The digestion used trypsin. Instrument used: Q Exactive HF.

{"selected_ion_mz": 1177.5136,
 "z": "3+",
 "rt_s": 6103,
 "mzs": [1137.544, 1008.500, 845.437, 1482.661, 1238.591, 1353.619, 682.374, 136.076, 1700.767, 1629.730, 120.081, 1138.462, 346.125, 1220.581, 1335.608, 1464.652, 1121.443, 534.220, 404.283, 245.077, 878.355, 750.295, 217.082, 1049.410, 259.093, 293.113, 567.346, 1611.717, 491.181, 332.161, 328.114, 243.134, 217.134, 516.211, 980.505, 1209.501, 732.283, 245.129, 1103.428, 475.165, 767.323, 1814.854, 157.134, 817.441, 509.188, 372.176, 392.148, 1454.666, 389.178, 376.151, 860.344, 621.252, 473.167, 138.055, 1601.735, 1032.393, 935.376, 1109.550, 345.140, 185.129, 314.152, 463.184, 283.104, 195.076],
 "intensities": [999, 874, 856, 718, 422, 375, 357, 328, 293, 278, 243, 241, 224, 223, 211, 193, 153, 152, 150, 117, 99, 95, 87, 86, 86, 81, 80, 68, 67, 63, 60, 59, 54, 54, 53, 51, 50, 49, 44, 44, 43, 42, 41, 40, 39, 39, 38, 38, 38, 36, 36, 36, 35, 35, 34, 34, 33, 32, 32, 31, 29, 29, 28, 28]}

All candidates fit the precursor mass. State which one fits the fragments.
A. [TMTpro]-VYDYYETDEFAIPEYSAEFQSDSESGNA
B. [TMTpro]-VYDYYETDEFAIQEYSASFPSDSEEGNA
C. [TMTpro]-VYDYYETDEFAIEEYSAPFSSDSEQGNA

The answer is C, [TMTpro]-VYDYYETDEFAIEEYSAPFSSDSEQGNA. Ion types: b and y; matched: 11 for A, 11 for B and 14 for C.

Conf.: very high
Peak identities: [(389.178, "y4"), (1138.462, "y11"), (1209.501, "y12"), (404.283, "b1"), (567.346, "b2"), (682.374, "b3"), (845.437, "b4"), (1008.500, "b5"), (1137.544, "b6"), (1238.591, "b7"), (1353.619, "b8"), (1482.661, "b9"), (1629.730, "b10"), (1700.767, "b11"), (1121.443, "y11-NH3"), (1220.581, "b7-H2O"), (1335.608, "b8-H2O"), (1464.652, "b9-H2O"), (1611.717, "b10-H2O"), (817.441, "a4"), (980.505, "a5"), (1109.550, "a6"), (1454.666, "a9"), (1601.735, "a10"), (157.134, "internal-AI-CO"), (185.129, "internal-AI"), (217.082, "internal-TD"), (217.134, "internal-PF-CO"), (243.134, "internal-IE"), (245.077, "internal-DE"), (245.129, "internal-PF"), (259.093, "internal-EE"), (293.113, "internal-YE"), (314.152, "internal-PFS-H2O"), (328.114, "internal-ETD-H2O"), (332.161, "internal-PFS"), (345.140, "internal-SEQ"), (346.125, "internal-ETD"), (372.176, "internal-IEE"), (392.148, "internal-DEF"), (463.184, "internal-DEFA"), (475.165, "internal-ETDE"), (509.188, "internal-YETD"), (534.220, "internal-PFSSD"), (621.252, "internal-PFSSDS"), (120.081, "imm F"), (136.076, "imm Y")]